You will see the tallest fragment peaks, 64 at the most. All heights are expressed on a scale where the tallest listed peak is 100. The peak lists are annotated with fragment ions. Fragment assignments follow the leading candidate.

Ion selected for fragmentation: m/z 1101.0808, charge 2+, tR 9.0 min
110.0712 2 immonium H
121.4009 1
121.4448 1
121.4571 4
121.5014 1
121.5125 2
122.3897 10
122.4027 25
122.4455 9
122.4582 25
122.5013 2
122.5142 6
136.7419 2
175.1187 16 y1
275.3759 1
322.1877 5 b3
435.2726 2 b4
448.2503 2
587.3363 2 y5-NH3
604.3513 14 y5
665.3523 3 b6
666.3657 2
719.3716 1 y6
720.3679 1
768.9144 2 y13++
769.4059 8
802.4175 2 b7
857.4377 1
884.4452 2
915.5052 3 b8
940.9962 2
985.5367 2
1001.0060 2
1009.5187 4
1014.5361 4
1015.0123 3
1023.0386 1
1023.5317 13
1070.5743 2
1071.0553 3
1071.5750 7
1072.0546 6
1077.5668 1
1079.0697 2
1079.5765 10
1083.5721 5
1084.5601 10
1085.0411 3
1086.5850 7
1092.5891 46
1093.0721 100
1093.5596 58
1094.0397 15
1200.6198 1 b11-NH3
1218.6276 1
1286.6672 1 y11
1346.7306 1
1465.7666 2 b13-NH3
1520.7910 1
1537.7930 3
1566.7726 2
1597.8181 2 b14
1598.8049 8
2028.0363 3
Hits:
1) IAHLTEHLSTNKHDVSSRR (prob. 0.90)
PTMs: none; Chemical formula: C92H153N33O30; Theoretical neutral mass: 2200.1461 Da; Precursor error: +0.4 ppm; Intensity explained: 12%; Backbone bonds with an ion: 8 of 18; Source protein: Small ribosomal subunit protein uS15 (rpsO, B2UNB0); Protein's organism: Akkermansia muciniphila; Residues whose order the peaks leave open: I1-H3, T5-E6, S9-H13, V15-R18

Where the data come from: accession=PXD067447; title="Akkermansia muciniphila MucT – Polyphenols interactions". In terms of species, the sample is from Akkermansia muciniphila ATCC BAA-835. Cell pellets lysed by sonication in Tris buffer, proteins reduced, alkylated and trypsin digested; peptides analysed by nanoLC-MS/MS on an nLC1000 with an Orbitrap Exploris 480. Digest: trypsin. Acquisition: HCD on Orbitrap Exploris 480.